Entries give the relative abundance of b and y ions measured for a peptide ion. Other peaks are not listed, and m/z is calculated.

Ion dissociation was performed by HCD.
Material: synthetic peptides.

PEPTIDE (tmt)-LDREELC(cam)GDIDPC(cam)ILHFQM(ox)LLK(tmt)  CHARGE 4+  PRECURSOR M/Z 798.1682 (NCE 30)
343.254	2	b1
376.276	20	y1
436.737	5	b5++
458.281	3	b2
489.360	14	y2
493.279	1	b6++
512.807	2	y6++
573.295	2	b7++
581.336	15	y7++
601.805	1	b8++
602.444	12	y3
637.878	3	y8++
659.319	23	b9++
694.420	1	y9++
715.861	5	b10++
722.689	12	b16+++
749.479	9	y4
771.712	10	b17+++
773.374	100	b11++
814.398	9	b18+++
821.901	3	b12++
822.962	30	y11++
863.410	3	b19+++
877.538	15	y5
901.104	2	b20+++
937.018	2	y13++
958.458	14	b14++
985.552	1	b6
1015.000	19	b15++
1024.606	14	y6
1083.530	3	b16++
1157.064	1	b17++
1161.665	5	y7
1274.749	1	y8
1317.631	2	b9
1545.742	3	b11

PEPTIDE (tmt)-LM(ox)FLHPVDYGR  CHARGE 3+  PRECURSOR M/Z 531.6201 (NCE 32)
175.119	6	y1
343.254	3	b1
353.680	37	y6++
395.204	27	y3
422.209	8	y7++
444.254	12	b5++
490.290	11	b2
510.231	9	y4
542.315	2	b7++
599.828	6	b8++
609.299	12	y5
637.358	25	b3
706.352	100	y6
709.871	1	b10++
750.442	37	b4
843.411	8	y7
887.501	9	b5

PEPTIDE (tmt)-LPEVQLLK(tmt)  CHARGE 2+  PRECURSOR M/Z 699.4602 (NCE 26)
343.254	100	b1
376.276	14	y1
440.307	1	b2
489.360	8	y2
528.337	20	y7++
569.350	8	b3
602.444	7	y3
668.418	7	b4
730.502	9	y4
796.477	4	b5
829.571	7	y5
909.561	4	b6
958.613	1	y6
1022.645	6	b7
1055.666	72	y7

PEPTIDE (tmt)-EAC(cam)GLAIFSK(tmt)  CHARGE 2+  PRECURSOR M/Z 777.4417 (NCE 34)
359.213	90	b1
376.276	50	y1
430.250	46	b2
463.308	68	y2
590.281	36	b3
610.376	100	y3
647.302	38	b4
723.460	54	y4
760.386	78	b5
794.497	68	y5
831.423	99	b6
907.581	10	y6
944.507	61	b7
964.603	32	y7
1091.576	22	b8
1124.634	20	y8
1178.608	8	b9
1195.671	30	y9

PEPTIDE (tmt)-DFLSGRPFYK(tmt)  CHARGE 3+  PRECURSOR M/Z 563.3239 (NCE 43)
345.197	100	b1
376.276	89	y1
392.234	10	y4++
453.256	40	b6++
470.284	2	y5++
492.266	94	b2
498.795	5	y6++
501.782	1	b7++
539.339	97	y2
542.311	9	y7++
575.316	5	b8++
598.853	7	y8++
605.350	59	b3
656.848	4	b9++
672.387	43	y9++
686.407	44	y3
692.382	32	b4
749.403	24	b5
783.460	83	y4
905.504	2	b6
1083.615	2	y7

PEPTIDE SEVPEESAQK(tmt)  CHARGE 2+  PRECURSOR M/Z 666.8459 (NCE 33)
217.082	40	b2
316.150	6	b3
376.276	17	y1
504.334	22	y2
509.274	100	y7++
558.809	11	y8++
575.371	13	y3
662.403	24	y4
791.446	18	y5
920.489	8	y6
1017.541	31	y7

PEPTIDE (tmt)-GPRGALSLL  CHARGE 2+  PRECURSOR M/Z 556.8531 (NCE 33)
132.102	11	y1
245.186	18	y2
287.192	4	b1
299.187	3	b4++
332.218	3	y3
334.706	5	b5++
391.248	13	b6++
434.764	48	b7++
491.306	100	b8++
540.346	4	b3
781.488	6	b6
826.515	4	y8
868.520	16	b7
981.604	6	b8

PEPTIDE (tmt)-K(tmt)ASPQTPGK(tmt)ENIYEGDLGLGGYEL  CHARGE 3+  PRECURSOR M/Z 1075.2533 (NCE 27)
261.145	33	y2
373.252	33	b3++
424.208	33	y3
485.808	50	b5++
536.332	100	b6++
538.251	33	y5
587.428	33	b1
651.335	33	y6
708.356	50	y7
745.497	33	b3
791.998	33	b9++
821.440	33	y8
856.519	33	b10++
913.541	33	b11++
970.083	100	b12++
993.489	17	y10
1051.614	50	b13++
1071.656	67	b6
1116.136	100	b14++
1144.646	17	b15++
1202.160	100	b16++
1258.702	67	b17++
1287.213	67	b18++
1343.755	50	b19++
1400.776	17	b21++

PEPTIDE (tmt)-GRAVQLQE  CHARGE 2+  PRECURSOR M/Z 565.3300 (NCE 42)
148.060	13	y1
276.119	13	y2
287.192	3	b1
307.203	17	b4++
371.232	100	b5++
389.203	3	y3
427.774	24	b6++
443.293	9	b2
491.803	29	b7++
514.330	6	b3
517.262	1	y4
613.398	18	b4
741.457	28	b5
843.468	6	y7
854.541	7	b6

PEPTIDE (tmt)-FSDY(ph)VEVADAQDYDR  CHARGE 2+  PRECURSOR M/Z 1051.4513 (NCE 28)
175.119	66	y1
290.146	7	y2
377.239	34	b1
453.209	61	y3
464.271	17	b2
579.298	62	b3
696.295	7	y5
767.332	100	y6
822.327	7	b4
882.359	24	y7
921.396	20	b5
953.396	32	y8
1052.464	68	y9
1149.507	25	b7
1181.507	15	y10
1220.544	17	b8
1335.571	59	b9
1406.608	10	b10
1523.605	27	y12
1649.693	22	b12
1725.664	12	y14
1927.784	12	b14

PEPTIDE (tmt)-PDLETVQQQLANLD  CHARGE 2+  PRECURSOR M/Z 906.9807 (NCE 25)
247.129	17	y2
361.172	13	y3
432.209	13	y4
442.250	9	b2
545.293	13	y5
684.377	23	b4
785.424	25	b5
884.493	100	b6
1012.551	77	b7
1140.610	32	b8
1268.668	34	b9
1381.752	26	b10
1452.790	23	b11

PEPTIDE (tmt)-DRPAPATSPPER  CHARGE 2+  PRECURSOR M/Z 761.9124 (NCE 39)
175.119	100	y1
345.197	28	b1
401.214	5	y3
419.243	2	b6++
463.241	1	y9++
469.766	5	b7++
498.267	36	y4
501.298	46	b2
513.282	10	b8++
561.809	8	b9++
585.299	6	y5
589.817	97	y11++
610.335	4	b10++
669.388	4	b4
674.857	15	b11++
686.347	4	y6
837.478	3	b6
854.437	16	y8
925.474	4	y9
938.526	4	b7
1022.527	60	y10
1025.558	16	b8
1348.706	13	b11

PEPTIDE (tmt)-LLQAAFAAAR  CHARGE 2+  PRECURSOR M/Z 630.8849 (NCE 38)
175.119	88	y1
246.156	8	y2
317.193	7	y3
343.254	100	b1
388.230	10	y4
456.338	47	b2
535.299	10	y5
584.397	42	b3
606.336	21	y6
655.434	45	b4
677.373	41	y7
726.471	88	b5
805.432	56	y8
873.540	38	b6
918.516	99	y9
944.577	39	b7
1015.614	26	b8
1086.651	17	b9

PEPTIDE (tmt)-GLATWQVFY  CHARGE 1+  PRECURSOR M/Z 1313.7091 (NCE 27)
287.192	1	b1
400.276	7	b2
471.313	13	b3
572.361	24	b4
758.440	24	b5
886.498	76	b6
985.567	100	b7
1132.635	67	b8